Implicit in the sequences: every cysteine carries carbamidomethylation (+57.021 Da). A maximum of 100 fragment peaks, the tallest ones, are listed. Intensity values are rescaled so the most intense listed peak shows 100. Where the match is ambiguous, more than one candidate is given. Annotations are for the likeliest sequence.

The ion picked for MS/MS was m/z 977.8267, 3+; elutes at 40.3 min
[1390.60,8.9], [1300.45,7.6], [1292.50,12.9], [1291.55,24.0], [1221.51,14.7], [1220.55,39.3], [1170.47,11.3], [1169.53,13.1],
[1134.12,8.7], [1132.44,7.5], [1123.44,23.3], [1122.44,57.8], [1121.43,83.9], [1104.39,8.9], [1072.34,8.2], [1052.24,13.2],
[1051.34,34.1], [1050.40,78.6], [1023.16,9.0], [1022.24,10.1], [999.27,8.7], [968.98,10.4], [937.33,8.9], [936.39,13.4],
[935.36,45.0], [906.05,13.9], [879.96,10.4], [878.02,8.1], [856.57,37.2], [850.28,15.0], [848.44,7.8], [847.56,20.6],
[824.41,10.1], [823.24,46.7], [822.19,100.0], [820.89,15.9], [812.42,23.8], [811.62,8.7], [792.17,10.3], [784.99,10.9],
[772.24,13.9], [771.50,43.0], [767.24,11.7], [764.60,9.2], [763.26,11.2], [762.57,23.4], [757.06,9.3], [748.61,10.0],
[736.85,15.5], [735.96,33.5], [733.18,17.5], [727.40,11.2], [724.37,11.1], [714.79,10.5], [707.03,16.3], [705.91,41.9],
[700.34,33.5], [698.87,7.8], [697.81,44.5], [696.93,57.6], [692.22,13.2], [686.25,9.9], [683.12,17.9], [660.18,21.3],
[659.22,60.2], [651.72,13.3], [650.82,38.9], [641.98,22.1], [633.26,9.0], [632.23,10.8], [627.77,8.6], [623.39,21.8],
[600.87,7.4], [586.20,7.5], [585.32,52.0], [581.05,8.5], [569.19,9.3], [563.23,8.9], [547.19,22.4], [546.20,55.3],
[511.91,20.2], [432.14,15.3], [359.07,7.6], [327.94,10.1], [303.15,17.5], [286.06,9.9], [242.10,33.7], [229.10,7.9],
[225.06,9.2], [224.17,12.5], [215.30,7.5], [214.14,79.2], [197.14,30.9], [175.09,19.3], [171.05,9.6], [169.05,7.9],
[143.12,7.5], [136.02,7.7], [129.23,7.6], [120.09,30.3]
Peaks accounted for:
822.19	y6
1121.43	y9
214.14	a2
1050.40	y8
659.22	y5
1122.44	y9 M+1
696.93	b13-H2O++
546.20	y4
823.24	y6 M+1
935.36	y7
771.50	b14++
705.91	b13++
1220.55	y10
856.57	b16++
1051.34	y8 M+1
242.10	b2
120.09	F immonium
1291.55	y11
547.19	y4 M+1
660.18	y5 M+1
175.09	y1
303.15	y2
820.89	b15++
432.14	y3
1221.51	y10 M+1
906.05	b17++
936.39	y7 M+1
1292.50	y11 M+1
632.23	b12++
286.06	y2-NH3
569.19	b5
1104.39	y9-NH3
1390.60	y12
136.02	Y immonium
1132.44	b11-NH3
Peptide: QLPMVGPHFAANFMVAVADLYLNEQR
Confidence: confident, 99%
Precursor error: +0.4 ppm
Share of listed intensity explained: 56%
From protein: Integrator complex subunit 15 (IntS15, Q9VPF9)
Location: 178-203
Species: Drosophila melanogaster
Neutral mass: 2930.458 Da
Order not fixed by the main ion series: Q1-L2, P3-V5, G6-N12

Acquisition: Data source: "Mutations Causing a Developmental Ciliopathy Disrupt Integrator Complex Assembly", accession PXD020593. Species listed for the study: Drosophila melanogaster and Homo sapiens. The digesting enzyme was trypsin. Instrument | Orbitrap Fusion. Low-resolution MS/MS; allow 0.5 m/z on fragment masses.